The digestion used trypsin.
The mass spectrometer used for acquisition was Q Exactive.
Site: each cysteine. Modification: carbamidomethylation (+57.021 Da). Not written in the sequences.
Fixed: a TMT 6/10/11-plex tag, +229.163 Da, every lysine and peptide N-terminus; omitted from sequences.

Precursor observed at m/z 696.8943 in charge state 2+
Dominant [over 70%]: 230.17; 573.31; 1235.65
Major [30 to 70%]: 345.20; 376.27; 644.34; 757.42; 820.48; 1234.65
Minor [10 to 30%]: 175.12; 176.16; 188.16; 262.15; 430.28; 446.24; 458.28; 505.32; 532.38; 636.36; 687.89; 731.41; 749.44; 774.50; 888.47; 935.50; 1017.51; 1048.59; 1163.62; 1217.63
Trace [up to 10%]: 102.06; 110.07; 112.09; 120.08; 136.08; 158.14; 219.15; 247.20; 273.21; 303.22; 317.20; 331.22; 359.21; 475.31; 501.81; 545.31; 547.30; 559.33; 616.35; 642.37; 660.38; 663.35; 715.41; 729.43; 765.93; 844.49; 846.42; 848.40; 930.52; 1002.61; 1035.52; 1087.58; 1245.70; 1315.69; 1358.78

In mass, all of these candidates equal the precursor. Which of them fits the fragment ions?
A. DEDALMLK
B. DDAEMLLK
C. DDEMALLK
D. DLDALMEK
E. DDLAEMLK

D = DLDALMEK.

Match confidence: 99%
Annotated peaks: 230.17 [cleaved tag], 573.31 [b3], 376.27 [y1], 345.20 [b1], 820.48 [y5], 757.42 [b5], 644.34 [b4], 636.36 [y3], 505.32 [y2], 1017.51 [b7], 888.47 [b6], 935.50 [y6], 1048.59 [y7], 749.44 [y4], 458.28 [b2], 687.89 [precursor-H2O++], 430.28 [a2], 729.43 [a5], 545.31 [a3], 317.20 [a1], 616.35 [a4], 102.06 [Imm-E]